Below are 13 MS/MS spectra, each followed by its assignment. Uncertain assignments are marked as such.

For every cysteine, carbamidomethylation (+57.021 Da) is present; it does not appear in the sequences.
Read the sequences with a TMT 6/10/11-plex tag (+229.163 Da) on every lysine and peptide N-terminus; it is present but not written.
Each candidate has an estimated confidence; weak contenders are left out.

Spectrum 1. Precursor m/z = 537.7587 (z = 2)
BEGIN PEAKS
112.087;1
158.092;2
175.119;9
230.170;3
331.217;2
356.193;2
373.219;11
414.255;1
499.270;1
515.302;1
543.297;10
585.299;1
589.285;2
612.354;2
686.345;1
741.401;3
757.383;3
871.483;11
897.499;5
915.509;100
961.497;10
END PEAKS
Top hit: unidentified
Precursor neutral mass: 1073.503 Da

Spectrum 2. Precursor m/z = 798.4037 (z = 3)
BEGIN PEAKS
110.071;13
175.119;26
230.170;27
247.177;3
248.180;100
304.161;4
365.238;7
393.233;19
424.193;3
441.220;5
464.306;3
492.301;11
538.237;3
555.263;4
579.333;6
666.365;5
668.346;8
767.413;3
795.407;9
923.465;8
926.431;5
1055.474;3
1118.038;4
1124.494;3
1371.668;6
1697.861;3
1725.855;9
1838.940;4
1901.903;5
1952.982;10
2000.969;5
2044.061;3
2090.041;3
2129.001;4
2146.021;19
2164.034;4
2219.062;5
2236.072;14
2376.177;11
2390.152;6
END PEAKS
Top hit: no confident match
Precursor neutral mass: 2392.189 Da

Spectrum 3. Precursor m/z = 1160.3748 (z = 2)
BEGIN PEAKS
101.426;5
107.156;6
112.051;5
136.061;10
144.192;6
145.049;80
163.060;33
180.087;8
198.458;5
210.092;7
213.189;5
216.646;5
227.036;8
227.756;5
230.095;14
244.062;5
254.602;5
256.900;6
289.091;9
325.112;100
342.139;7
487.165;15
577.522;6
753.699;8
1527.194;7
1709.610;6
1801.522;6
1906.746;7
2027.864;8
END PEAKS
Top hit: no peptide assigned
Precursor neutral mass: 2318.735 Da

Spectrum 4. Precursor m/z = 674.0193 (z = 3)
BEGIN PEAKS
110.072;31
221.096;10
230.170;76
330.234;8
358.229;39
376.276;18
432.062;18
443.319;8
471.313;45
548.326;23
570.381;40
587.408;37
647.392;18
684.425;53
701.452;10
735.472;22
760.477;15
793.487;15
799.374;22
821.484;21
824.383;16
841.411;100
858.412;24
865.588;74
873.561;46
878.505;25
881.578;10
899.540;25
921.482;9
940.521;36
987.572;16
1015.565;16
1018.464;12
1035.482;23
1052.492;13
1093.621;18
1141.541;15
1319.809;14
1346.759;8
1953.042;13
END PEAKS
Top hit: unassigned
Precursor neutral mass: 2019.036 Da

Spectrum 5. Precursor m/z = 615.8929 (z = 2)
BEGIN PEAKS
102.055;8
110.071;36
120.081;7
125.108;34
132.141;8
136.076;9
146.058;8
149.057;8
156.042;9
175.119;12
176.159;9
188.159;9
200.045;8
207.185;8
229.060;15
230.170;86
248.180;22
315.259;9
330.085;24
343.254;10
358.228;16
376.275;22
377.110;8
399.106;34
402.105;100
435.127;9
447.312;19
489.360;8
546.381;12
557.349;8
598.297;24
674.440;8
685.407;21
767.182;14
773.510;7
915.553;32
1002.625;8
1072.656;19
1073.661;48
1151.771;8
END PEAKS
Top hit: QDIVVAK (likely, 65%); something else (long shot, 35%)
Precursor neutral mass: 1229.771 Da
Fragment ions:
376.275 → y1
447.312 → y2
546.381 → y3
358.228 → b1
685.407 → b4
230.170 → tag ion

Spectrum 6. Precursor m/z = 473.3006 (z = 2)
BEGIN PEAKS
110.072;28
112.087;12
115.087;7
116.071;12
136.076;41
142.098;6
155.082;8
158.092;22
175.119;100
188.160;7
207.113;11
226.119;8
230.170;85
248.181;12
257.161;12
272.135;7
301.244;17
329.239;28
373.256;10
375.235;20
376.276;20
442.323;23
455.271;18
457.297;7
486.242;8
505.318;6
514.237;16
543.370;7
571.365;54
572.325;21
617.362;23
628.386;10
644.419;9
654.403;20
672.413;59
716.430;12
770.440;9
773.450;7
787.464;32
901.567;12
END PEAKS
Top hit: no peptide assigned
Precursor neutral mass: 944.587 Da

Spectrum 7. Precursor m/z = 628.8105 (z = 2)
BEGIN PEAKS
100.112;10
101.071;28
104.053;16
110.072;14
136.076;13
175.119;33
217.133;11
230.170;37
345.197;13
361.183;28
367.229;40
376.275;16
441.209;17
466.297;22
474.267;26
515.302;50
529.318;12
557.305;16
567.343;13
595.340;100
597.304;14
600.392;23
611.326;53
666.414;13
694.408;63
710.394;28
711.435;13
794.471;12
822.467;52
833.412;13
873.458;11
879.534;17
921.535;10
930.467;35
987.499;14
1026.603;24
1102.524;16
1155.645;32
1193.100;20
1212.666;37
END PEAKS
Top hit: none found
Precursor neutral mass: 1255.606 Da

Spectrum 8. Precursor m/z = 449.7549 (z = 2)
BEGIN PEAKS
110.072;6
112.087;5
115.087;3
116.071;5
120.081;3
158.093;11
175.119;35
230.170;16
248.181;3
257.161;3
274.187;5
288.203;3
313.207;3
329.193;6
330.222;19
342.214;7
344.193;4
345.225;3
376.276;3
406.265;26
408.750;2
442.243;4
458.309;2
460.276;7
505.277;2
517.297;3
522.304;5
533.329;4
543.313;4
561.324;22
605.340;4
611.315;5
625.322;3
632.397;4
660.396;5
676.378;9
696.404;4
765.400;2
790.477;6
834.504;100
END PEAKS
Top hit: unidentified
Precursor neutral mass: 897.495 Da

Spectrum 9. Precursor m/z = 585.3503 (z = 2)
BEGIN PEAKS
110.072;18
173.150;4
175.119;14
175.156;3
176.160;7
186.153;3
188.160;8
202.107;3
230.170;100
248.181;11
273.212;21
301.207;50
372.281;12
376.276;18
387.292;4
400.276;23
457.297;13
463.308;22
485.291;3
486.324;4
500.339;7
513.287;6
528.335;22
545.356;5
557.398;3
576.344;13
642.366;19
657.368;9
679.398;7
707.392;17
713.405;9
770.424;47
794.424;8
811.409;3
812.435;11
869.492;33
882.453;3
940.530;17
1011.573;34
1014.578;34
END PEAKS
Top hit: not identified
Precursor neutral mass: 1168.686 Da

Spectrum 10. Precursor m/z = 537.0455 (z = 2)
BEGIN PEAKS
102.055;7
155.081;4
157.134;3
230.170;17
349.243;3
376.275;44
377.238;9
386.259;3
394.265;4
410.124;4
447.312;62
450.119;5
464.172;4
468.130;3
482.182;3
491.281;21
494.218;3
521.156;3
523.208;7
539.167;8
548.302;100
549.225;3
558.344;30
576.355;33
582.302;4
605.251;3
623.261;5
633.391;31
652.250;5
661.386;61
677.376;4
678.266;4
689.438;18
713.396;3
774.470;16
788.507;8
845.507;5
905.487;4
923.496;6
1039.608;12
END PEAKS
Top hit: unidentified
Precursor neutral mass: 1072.076 Da

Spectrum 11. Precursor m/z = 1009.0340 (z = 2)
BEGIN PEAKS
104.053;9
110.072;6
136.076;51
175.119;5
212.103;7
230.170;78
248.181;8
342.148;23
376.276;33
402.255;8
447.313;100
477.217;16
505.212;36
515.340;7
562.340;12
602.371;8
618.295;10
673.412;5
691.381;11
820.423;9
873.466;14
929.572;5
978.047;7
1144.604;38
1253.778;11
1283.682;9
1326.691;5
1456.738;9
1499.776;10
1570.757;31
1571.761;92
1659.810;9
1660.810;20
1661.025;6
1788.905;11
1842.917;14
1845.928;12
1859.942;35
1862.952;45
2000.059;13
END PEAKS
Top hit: unidentified
Precursor neutral mass: 2016.053 Da

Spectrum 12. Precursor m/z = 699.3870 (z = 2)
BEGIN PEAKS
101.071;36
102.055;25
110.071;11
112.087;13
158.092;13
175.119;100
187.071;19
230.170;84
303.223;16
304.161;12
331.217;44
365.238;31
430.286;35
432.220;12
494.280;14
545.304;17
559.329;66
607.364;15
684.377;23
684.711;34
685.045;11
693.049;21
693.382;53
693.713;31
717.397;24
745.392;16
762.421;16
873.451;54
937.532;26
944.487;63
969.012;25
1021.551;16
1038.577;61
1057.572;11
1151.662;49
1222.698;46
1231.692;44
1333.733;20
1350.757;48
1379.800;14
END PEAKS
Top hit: unknown
Precursor neutral mass: 1396.759 Da

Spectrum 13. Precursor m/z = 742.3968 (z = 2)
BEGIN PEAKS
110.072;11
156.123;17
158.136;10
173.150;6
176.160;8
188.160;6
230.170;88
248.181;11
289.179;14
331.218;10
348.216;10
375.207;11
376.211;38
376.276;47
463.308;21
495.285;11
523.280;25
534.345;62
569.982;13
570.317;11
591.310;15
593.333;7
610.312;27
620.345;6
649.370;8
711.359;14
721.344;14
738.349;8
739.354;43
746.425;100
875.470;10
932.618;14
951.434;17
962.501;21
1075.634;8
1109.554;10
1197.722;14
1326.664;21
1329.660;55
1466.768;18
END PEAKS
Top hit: not identified
Precursor neutral mass: 1482.779 Da

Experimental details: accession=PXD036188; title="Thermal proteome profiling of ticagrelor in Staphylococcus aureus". In terms of species, the sample is from Staphylococcus aureus. The peptides come from proteins digested with trypsin. Spectra were acquired on Q Exactive.